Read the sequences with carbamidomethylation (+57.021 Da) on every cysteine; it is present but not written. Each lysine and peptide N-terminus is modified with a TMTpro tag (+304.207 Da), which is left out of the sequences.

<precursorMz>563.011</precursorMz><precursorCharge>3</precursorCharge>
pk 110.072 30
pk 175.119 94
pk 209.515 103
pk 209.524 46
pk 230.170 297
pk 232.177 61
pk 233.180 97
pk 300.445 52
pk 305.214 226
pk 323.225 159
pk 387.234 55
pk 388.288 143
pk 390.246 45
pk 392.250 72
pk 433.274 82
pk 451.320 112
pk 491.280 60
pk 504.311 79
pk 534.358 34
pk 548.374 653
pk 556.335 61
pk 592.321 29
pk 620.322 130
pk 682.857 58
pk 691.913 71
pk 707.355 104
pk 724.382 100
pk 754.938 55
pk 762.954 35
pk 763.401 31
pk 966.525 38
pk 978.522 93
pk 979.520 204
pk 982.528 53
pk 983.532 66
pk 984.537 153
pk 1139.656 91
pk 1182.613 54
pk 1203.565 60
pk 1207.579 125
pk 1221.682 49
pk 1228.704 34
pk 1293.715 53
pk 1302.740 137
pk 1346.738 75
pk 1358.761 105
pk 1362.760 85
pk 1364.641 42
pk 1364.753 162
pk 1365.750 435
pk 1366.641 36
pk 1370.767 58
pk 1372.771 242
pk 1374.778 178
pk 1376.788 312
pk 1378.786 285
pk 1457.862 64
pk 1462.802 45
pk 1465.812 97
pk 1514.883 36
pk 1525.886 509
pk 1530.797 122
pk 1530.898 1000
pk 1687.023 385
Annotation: 451.320 is y_1 +K | 548.374 is y_2 +P | 534.358 is y_4 2+ +SK | 491.280 is b_2 +GE | 620.322 is b_3 +E | 707.355 is b_4 +S | 1139.656 is b_5 +K | 1687.023 is p | 305.214 is tag ion
Possible peptides:
1. GEESKPK, probability 0.90
Modified residues: only the fixed ones
Explained intensity: 21%
Bond coverage: 5 of 6
From protein: Chromobox protein homolog 1 (CBX1, P83916)
Location: 95-101
Order not fixed by the main ion series: G1-E2

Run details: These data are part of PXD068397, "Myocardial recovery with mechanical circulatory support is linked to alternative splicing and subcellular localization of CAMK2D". Material from Homo sapiens was analysed. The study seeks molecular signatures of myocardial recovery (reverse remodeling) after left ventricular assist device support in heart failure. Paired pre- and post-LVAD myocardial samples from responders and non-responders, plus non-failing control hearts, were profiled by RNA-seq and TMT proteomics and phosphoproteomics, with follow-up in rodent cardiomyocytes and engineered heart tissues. The digestion used trypsin. Instrument used: Q Exactive HF-X. Note that fragments of known charge are reported as if singly charged.